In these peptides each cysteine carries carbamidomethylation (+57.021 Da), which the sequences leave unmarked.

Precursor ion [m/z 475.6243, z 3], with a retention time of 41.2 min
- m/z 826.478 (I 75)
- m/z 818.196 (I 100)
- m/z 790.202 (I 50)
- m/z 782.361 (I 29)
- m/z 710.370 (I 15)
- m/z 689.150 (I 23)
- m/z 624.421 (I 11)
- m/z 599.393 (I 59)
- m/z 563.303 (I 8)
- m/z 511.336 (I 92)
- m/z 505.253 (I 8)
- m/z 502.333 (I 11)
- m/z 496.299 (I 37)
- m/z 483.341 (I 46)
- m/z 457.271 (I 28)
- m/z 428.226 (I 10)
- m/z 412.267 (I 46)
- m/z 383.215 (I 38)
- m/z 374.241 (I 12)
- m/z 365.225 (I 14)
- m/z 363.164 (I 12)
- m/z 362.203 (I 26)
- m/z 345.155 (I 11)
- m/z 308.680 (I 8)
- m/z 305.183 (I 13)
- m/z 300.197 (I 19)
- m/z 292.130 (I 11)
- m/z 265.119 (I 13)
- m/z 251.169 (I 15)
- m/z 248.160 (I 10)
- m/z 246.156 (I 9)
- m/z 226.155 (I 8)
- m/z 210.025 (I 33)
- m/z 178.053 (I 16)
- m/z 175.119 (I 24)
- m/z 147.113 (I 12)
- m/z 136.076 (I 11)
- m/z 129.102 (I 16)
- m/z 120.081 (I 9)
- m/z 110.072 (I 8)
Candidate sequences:
* RLAAVISDPKLNK, probability 99%
Molecular formula: C63H113N19O18 | Precursor mass error: -0.0 ppm | Intensity explained: 40% | Bonds covered: 7 of 12 | Taxon: Chlamydomonas reinhardtii | Neutral mass: 1423.851 Da
Identified fragments:
y1-H2O	129.102
y1	147.113
y5^2	300.197
y3	374.241
b4	412.267
a5	483.341
y4	502.333
b5	511.336
y5	599.393
b6	624.421
b8	826.478

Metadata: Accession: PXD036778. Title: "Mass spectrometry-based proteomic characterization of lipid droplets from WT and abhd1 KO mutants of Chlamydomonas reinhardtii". Sample species: Chlamydomonas reinhardtii. The digesting enzyme was trypsin. Data were collected on Q Exactive HF.